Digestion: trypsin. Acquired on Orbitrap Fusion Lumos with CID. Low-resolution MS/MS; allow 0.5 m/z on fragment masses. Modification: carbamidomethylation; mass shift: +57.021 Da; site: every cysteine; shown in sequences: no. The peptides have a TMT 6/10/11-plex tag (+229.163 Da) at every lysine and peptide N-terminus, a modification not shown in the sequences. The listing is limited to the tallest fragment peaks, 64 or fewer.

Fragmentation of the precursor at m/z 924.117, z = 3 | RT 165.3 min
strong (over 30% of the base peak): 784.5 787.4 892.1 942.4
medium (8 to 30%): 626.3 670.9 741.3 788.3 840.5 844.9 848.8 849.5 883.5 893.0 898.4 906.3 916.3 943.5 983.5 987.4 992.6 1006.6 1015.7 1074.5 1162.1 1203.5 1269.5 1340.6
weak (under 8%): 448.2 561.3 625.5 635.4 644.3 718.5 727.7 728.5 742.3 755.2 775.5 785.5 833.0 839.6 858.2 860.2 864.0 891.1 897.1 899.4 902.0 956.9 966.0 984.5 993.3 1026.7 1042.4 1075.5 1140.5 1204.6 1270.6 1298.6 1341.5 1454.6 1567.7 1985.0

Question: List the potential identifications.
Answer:
- LGPQDSDPTEANLESAEPELCIR, 99%

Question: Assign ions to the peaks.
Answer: 448.2 -> y3, 561.3 -> y4, 787.4 -> y6, 916.3 -> y7, 987.4 -> y8, 1074.5 -> y9, 1203.5 -> y10, 1015.7 -> y18(2+), 942.4 -> b7, 1140.5 -> b9, 1269.5 -> b10, 1340.6 -> b11, 670.9 -> b11(2+), 1454.6 -> b12, 1567.7 -> b13, 784.5 -> b13(2+), 848.8 -> b14(2+), 892.1 -> b15(2+), 992.6 -> b17(2+), 1162.1 -> b20(2+), 898.4 -> y7-H2O, 775.5 -> b13-H2O(2+), 883.5 -> b15-H2O(2+), 983.5 -> b17-H2O(2+), 906.3 -> y16-NH3(2+) or y16-H2O(2+), 788.3 -> y6 isotope, 943.5 -> b7 isotope, 1075.5 -> y9 isotope, 1204.6 -> y10 isotope, 1270.6 -> b10 isotope, 1341.5 -> b11 isotope

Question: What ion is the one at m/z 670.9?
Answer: The ion b11(2+) accounts for m/z 670.9: the first 11 residues (LGPQDSDPTEA), charge 2+.

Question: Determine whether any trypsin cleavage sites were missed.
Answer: Missed sites: 0.

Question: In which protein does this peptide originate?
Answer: Inverted formin-2 (Inf2, Q0GNC1), residues 18 to 40.

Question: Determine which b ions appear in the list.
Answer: b7, b9, b10, b11, b12, b13, b14, b15, b17 and b20.